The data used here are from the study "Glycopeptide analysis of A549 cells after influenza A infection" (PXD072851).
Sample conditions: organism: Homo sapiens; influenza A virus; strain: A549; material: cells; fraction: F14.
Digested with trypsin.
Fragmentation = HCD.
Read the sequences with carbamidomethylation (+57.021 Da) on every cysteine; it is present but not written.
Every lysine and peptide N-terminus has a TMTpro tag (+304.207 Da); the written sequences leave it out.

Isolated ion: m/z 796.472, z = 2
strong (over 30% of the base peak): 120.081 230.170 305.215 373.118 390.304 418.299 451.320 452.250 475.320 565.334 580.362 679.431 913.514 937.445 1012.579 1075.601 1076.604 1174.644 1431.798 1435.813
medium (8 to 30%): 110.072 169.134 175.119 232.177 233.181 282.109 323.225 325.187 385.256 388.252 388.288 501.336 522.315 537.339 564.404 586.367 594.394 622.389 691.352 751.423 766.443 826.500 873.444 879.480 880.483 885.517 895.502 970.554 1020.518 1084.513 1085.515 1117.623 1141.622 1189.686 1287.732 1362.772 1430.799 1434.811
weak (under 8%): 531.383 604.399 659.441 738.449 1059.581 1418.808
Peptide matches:
- IGFGSFVEK - 0.80
- LGFGSFVEK - 0.20
The sequence fits with Ile and with Leu.
Peak labels under the best match:
120.081 imm(F)
305.215 intact tag
390.304 a(1)+
418.299 b(1)+
451.320 y(1)+
475.320 b(2)+
580.362 y(2)+
594.394 a(3)+
622.389 b(3)+
679.431 y(3)+
738.449 a(5)+
766.443 b(5)+
826.500 y(4)+
885.517 a(6)+
895.502 b(6)-H2O+
913.514 b(6)+
970.554 y(6)+
1012.579 b(7)+
1117.623 y(7)+
1141.622 b(8)+
1174.644 y(8)+
Probable second peptide in the scan: M[+15.9949]IPCDFLIPVQTQHPIR, charge 3, m/z 795.76; its peaks: y(1)+ 175.119, y(3)+ 385.256, y(4)+ 522.315, b(2)+ 565.334, y(6)+ 751.423, y(7)+ 879.480, b(5)+ 937.445, y(9)+ 1075.601, b(6)+ 1084.513